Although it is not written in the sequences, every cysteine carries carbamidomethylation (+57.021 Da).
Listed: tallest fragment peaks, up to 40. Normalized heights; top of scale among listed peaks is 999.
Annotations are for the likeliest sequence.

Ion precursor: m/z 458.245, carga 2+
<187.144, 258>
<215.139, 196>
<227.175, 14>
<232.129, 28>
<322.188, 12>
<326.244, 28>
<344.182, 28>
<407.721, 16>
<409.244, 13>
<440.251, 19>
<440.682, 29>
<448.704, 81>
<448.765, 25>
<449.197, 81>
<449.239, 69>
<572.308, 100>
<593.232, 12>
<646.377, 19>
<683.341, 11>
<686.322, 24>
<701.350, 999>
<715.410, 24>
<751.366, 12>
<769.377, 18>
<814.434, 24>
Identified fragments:
mz,ion
409.244,y3
572.308,y4
701.350,y5
814.434,y6
407.721,y6^2+
215.139,b2
344.182,b3
769.377,b6
683.341,y5-H2O
751.366,b6-H2O
187.144,a2
449.239,precursor-H2O^2+
Peptide call: TLEYYVK 0.99
PTMs: none
Calculated mass: 914.4749 Da
Cleavages seen: 5 of 6
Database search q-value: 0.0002
Protein match: Pyruvate carboxylase (pycA, A0A0H3JRU9)
Residues: 690-696
Taxon: Staphylococcus aureus
Termini: one end was not made by the enzyme

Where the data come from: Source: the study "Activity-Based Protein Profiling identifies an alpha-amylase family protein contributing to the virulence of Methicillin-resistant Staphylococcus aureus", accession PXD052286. This sample is of Staphylococcus aureus origin. Activity-based protein profiling was used to find active retaining glycosidases in methicillin-resistant Staphylococcus aureus as possible drug targets. Live USA300 JE2 cells were labelled with a cocktail of three biotinylated glycosidase probes or with DMSO vehicle, in three biological replicates, and the probe-bound proteins were enriched on streptavidin and identified by LC-MS/MS. Candidate enzymes were then tested by CRISPRi silencing for growth, biofilm formation and virulence. Sample conditions: strain: USA300 JE2; material: cells; medium: tryptic soy agar with 100 mM MgCl2; time: 24 h growth; extract: streptavidin enrichment of probe-labelled proteins. enzyme=trypsin. Fragmentation was carried out by CID, with LTQ Orbitrap as the instrument.